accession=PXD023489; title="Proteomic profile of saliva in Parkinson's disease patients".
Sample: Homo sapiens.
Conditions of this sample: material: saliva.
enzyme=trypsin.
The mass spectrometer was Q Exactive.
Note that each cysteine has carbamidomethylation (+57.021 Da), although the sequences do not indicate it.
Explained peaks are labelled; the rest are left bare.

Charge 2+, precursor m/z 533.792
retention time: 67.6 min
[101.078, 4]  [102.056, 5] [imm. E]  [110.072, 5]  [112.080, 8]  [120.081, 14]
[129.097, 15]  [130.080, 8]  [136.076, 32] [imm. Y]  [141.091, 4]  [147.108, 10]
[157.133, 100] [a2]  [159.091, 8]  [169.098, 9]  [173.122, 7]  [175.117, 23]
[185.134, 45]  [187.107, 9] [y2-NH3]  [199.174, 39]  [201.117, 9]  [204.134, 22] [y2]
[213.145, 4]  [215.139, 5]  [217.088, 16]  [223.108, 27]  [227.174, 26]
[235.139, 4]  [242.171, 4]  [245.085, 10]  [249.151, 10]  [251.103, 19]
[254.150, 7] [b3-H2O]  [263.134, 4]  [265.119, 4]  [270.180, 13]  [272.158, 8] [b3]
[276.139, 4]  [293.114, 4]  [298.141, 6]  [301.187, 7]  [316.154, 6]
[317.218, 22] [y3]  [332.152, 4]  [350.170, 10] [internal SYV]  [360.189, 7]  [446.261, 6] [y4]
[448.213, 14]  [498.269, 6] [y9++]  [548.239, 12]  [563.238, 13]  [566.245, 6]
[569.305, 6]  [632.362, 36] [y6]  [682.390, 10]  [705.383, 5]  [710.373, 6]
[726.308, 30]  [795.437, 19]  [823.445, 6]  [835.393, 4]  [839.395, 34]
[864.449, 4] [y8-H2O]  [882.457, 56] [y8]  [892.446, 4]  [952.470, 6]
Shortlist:
  ALSYVSEIGK, probability 0.99
Monoisotopic mass: 1065.5706 Da; Matched intensity: 36%; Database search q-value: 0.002; Species: Homo sapiens; Neutral mass: 1065.569 Da